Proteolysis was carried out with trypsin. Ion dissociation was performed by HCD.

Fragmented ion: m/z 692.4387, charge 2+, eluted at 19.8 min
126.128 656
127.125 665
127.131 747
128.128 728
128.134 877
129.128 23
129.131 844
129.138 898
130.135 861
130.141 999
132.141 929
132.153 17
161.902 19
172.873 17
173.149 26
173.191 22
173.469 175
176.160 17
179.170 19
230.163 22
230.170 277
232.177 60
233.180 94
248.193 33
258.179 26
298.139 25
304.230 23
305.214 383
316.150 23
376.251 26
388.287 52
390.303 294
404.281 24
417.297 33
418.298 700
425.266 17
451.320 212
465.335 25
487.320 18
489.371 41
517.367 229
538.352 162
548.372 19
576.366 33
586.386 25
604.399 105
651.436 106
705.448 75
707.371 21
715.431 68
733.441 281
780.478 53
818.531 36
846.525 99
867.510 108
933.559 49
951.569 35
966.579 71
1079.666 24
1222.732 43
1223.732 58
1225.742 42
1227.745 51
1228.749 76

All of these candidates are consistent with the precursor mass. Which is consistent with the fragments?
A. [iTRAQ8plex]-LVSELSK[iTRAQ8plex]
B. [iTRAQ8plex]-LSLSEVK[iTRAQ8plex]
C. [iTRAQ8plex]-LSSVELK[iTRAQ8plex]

The answer is A. The b and y ions that match come to 12 for A, 5 for B and 4 for C.

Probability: 99%
Peak labels: b1 at 418.298, cleaved tag at 305.214, a1 at 390.303, b4 at 733.441, b2 at 517.367, y1 at 451.320, y2 at 538.352, y5 at 867.510, y3 at 651.436, b3 at 604.399, b5 at 846.525, a4 at 705.448, y6 at 966.579, b4-18 at 715.431, y4 at 780.478, b6 at 933.559, a2 at 489.371, a5 at 818.531, int(VSE-18) at 298.139, b3-18 at 586.386, int(VSE) at 316.150